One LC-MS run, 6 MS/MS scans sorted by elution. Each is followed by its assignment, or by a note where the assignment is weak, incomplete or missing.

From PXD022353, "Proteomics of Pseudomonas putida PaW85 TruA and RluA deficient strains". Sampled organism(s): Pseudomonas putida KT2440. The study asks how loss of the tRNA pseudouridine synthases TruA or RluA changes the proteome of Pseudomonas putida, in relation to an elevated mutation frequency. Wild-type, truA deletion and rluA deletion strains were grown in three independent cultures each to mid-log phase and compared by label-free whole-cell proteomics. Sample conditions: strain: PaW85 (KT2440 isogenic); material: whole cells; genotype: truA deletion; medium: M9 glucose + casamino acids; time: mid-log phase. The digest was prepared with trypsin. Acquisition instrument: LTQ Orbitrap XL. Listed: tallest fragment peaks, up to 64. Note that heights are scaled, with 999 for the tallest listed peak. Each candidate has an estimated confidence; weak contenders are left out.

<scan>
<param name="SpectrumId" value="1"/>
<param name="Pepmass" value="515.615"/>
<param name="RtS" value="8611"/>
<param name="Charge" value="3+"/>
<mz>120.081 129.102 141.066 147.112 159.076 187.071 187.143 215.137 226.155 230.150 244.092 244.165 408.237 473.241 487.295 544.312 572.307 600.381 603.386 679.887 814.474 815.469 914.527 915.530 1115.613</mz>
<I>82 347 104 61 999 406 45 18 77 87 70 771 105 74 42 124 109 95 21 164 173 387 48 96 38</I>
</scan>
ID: DAGSATKVPDLFVPK (confident)
Mods: none; Source protein: Electron transfer flavoprotein-ubiquinone oxidoreductase (PP_4203, Q88F95); Order not shown by the fragments: D1-A2, S4-K7, P9-D10, L11-V13
What each peak is: 120.08 imm F; 129.10 y1-18; 147.11 y1; 159.08 a2; 187.07 b2; 226.16 y2-18; 230.15 int TK; 244.09 b3; 244.17 y2; 408.24 y7^2; 473.24 int PDLF; 572.31 int PDLFV; 603.39 y5; 679.89 y13^2; 815.47 y7; 914.53 y8

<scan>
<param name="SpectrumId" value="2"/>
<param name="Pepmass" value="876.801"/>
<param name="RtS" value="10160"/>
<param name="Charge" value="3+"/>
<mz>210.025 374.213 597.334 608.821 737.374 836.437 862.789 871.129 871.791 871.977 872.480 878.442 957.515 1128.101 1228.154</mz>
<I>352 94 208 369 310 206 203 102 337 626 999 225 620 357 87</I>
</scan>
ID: SAITAAYRRPEQEVVPMLLEQAR (tentative)
What each peak is: 374.21 y3; 608.82 b11^2; 737.37 b13^2; 836.44 b15^2; 871.13 parent-17^3; 957.52 y8; 1128.10 b20^2

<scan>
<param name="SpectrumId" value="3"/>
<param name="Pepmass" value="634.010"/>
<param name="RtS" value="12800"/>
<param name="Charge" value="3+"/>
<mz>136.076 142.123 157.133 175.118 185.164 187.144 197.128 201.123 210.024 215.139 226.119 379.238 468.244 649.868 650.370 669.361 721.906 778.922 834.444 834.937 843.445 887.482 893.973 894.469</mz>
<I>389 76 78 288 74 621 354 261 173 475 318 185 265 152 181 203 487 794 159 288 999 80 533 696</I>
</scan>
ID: LTENGSALLEDARELLR (fairly confident)
Mods: none; Source protein: Transcriptional regulator, LysR family (PP_4929, Q88D98); Order not shown by the fragments: G5-S6, A7-D11, A12-L16
What each peak is: 175.12 y1; 187.14 a2; 197.13 b2-18; 215.14 b2; 379.24 y6^2; 649.87 y11^2; 650.37 y11^2 M+1; 721.91 y13^2; 778.92 y14^2; 834.44 y15-18^2; 834.94 y15-17^2; 843.45 y15^2; 893.97 y16^2; 894.47 y16^2 M+1

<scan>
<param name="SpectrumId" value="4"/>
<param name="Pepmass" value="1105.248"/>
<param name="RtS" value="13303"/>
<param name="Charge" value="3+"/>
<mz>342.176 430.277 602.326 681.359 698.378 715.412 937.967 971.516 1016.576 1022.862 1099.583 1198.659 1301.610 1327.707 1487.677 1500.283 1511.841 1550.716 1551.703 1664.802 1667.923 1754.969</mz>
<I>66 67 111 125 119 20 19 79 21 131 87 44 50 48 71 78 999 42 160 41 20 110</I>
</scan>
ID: DVVPSVYNALKVEGAETTLEVQQQLGDGVVR (tentative)
What each peak is: 430.28 y4; 602.33 y6; 698.38 y7-17; 715.41 y7; 971.52 y9; 1099.58 y10; 1198.66 y11; 1327.71 y12

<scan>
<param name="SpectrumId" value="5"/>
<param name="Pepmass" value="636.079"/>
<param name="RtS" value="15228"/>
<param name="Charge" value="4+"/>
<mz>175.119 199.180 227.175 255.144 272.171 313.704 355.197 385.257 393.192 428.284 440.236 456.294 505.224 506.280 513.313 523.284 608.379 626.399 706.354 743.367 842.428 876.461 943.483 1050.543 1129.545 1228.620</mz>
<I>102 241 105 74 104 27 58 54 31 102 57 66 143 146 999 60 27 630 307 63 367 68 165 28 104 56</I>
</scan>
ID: AASDRELVTWVDETDQVLGALPR (confident)
Mods: none; Source protein: Enzyme (PP_0565, Q88QC9); Order not shown by the fragments: A1-L7, D12-V17
What each peak is: 175.12 y1; 255.14 y2-17; 272.17 y2; 313.70 y6^2; 385.26 y3; 456.29 y4; 513.31 y5; 626.40 y6; 743.37 b7; 842.43 b8; 943.48 b9; 1129.55 b10; 1228.62 b11

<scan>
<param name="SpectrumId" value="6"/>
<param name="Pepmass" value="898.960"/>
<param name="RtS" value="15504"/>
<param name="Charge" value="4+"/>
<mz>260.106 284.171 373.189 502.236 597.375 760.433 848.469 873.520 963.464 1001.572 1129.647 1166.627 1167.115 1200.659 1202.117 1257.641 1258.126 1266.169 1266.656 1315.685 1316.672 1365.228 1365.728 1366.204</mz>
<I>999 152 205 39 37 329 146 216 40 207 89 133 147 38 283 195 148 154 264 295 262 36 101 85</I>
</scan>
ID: MQIEFSQVVQGETDRLGLEMTAQQIYSLLHK (fairly confident)
Mods: none; Source protein: 2-isopropylmalate synthase (leuA, Q88P28); Order not shown by the fragments: M1-Q2, F5-Q7, G11-T21, S27-L29, H30-K31
What each peak is: 260.11 b2; 284.17 y2; 373.19 b3; 502.24 b4; 597.38 y5; 760.43 y6; 873.52 y7; 963.46 b8; 1001.57 y8; 1129.65 y9; 1200.66 y10; 1202.12 y21^2; 1257.64 y22-17^2; 1266.17 y22^2; 1315.69 y23^2; 1365.23 y24^2; 1365.73 y24^2 M+1